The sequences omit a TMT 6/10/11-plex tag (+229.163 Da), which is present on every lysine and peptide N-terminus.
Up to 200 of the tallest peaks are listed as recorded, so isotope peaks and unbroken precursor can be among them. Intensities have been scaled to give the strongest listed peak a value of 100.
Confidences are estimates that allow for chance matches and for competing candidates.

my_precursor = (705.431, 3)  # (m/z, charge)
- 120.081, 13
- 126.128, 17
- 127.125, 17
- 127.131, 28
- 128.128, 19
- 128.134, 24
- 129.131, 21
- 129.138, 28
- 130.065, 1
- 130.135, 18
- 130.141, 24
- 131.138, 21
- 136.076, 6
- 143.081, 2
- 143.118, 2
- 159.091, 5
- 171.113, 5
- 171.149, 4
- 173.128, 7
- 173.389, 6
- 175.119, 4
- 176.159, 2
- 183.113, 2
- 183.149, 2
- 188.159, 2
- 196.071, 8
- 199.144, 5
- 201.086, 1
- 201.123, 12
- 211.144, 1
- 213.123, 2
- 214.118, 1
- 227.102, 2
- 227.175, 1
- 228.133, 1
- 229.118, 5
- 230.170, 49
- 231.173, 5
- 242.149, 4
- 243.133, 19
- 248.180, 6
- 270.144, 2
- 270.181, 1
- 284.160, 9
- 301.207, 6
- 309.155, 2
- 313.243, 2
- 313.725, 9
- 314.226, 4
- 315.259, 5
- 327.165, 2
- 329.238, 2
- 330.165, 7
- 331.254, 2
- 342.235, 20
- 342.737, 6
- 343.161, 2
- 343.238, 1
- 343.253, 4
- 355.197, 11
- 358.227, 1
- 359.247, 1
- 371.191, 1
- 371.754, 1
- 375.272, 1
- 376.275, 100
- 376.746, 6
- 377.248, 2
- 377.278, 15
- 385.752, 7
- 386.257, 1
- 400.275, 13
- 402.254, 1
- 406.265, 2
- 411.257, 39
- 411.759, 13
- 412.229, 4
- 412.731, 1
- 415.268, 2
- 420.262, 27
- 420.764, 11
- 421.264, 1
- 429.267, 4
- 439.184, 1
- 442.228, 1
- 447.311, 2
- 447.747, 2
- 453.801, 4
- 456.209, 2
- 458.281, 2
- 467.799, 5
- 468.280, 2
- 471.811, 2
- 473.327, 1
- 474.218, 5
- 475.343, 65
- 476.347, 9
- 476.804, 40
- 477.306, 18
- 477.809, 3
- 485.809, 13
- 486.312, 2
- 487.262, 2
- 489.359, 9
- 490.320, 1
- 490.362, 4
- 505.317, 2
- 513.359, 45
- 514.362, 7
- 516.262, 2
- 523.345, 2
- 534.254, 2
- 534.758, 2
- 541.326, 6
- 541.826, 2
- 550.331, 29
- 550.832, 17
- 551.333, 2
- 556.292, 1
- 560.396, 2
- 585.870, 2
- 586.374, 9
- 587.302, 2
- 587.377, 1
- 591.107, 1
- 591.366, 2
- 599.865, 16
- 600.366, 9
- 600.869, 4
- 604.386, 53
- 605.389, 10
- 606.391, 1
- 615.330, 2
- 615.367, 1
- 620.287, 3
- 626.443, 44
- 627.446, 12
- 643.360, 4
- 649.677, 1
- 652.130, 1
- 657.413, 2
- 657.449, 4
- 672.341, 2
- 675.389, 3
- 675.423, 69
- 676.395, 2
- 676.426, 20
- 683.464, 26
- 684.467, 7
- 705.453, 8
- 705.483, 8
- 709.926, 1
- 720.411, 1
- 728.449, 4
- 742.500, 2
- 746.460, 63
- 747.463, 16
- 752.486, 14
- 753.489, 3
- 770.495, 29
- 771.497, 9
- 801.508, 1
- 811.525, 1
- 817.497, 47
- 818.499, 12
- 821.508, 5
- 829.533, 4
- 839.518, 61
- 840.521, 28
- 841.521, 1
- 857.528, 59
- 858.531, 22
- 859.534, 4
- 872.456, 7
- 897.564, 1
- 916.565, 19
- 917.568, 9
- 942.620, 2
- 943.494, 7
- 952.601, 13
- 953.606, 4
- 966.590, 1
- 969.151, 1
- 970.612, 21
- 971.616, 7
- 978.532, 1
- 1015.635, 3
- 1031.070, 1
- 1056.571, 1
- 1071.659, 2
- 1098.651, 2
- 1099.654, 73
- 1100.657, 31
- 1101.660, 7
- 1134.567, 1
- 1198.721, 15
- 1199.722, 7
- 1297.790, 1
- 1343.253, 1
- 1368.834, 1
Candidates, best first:
#1 AVLLGSSLEVVAAAEVK (prob. 0.99)
Molecular formula: C90[13C]8H170N20[15N]2O28
Monoisotopic mass: 2113.2764 Da
Share of listed intensity explained: 72%
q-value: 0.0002
Precursor neutral mass: 2113.271 Da
Order not shown by the fragments: none
Annotated peaks: [(126.128, "reporter ion"), (127.125, "reporter ion"), (127.131, "reporter ion"), (128.128, "reporter ion"), (128.134, "reporter ion"), (129.131, "reporter ion"), (129.138, "reporter ion"), (130.135, "reporter ion"), (130.141, "reporter ion"), (131.138, "reporter ion"), (143.081, "internal AA"), (143.118, "internal LG-CO"), (171.113, "internal LG"), (171.149, "internal VV-CO"), (173.128, "internal SL-CO"), (183.113, "internal SL-H2O"), (199.144, "internal VV"), (201.086, "internal AE"), (201.123, "internal SL"), (214.118, "internal AAA"), (227.175, "internal LL"), (229.118, "internal EV"), (230.170, "tag ion"), (231.173, "tag ion isotope"), (242.149, "internal VAA"), (243.133, "internal LE"), (270.181, "internal VVA"), (301.207, "b1"), (330.165, "internal SLE"), (343.161, "internal AAAE"), (359.247, "y1-NH3"), (371.191, "internal AAEV"), (376.275, "y1"), (377.278, "y1 isotope"), (400.275, "b2"), (475.343, "y2"), (476.347, "y2 isotope"), (513.359, "b3"), (514.362, "b3 isotope"), (586.374, "y3-H2O"), (587.377, "y3-H2O isotope"), (604.386, "y3"), (605.389, "y3 isotope"), (606.391, "y3 2nd isotope"), (626.443, "b4"), (627.446, "b4 isotope"), (657.413, "y4-H2O"), (675.423, "y4"), (676.426, "y4 isotope"), (683.464, "b5"), (684.467, "b5 isotope"), (728.449, "y5-H2O"), (742.500, "a6"), (746.460, "y5"), (747.463, "y5 isotope"), (752.486, "b6-H2O"), (753.489, "b6-H2O isotope"), (770.495, "b6"), (771.497, "b6 isotope"), (817.497, "y6"), (818.499, "y6 isotope"), (829.533, "a7"), (839.518, "b7-H2O"), (840.521, "b7-H2O isotope"), (841.521, "b7-H2O 2nd isotope"), (857.528, "b7"), (858.531, "b7 isotope"), (859.534, "b7 2nd isotope"), (916.565, "y7"), (917.568, "y7 isotope"), (942.620, "a8"), (952.601, "b8-H2O"), (953.606, "b8-H2O isotope"), (970.612, "b8"), (971.616, "b8 isotope"), (1015.635, "y8"), (1071.659, "a9"), (1099.654, "b9"), (1100.657, "b9 isotope"), (1101.660, "b9 2nd isotope"), (1198.721, "b10"), (1199.722, "b10 isotope"), (1297.790, "b11"), (1368.834, "b12")]

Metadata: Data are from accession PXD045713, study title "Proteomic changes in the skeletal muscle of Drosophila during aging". Sample species: Drosophila melanogaster. Experimental condition: run type: fraction series; strain: w1118; material: thorax (skeletal muscle), male; mixed conditions: age 1 week and 8 weeks; fraction: 8. Enzyme: trypsin. Fragmentation: HCD; instrument: Orbitrap Fusion.